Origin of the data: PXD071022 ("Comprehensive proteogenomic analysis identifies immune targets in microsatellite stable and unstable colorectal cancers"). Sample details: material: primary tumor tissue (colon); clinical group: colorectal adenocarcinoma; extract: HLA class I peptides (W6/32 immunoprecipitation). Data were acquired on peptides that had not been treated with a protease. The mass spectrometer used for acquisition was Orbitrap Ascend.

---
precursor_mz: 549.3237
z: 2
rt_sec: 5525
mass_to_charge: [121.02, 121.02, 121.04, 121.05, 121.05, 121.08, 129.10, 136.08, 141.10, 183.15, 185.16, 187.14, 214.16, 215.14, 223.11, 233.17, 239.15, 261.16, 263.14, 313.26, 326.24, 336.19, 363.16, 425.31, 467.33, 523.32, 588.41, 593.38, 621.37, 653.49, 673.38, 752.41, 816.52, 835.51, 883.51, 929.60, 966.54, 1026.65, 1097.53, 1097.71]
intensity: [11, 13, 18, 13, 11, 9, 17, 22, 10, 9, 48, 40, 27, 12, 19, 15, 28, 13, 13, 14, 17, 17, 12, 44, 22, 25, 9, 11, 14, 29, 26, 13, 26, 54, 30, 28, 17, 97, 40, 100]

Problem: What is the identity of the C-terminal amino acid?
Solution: That is leucine or isoleucine (L/I).

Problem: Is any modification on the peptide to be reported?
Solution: Modifications to report: none.

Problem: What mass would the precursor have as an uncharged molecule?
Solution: Evaluating 2 × (m/z − 1.00728) gives 1096.633 Da.

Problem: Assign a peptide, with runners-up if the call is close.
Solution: {"TLKLHLEML": "95%"}

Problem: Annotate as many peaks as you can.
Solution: 187.14 [a2+], 215.14 [b2+], 263.14 [y2+], 593.38 [b5+], 835.51 [b7+], 883.51 [y7+], 966.54 [b8+]

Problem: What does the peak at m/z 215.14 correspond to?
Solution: You are looking at b2+ at m/z 215.14, which corresponds to the first 2 residues (TL), charge 1+.

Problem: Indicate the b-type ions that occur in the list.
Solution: b2, b5, b7 and b8.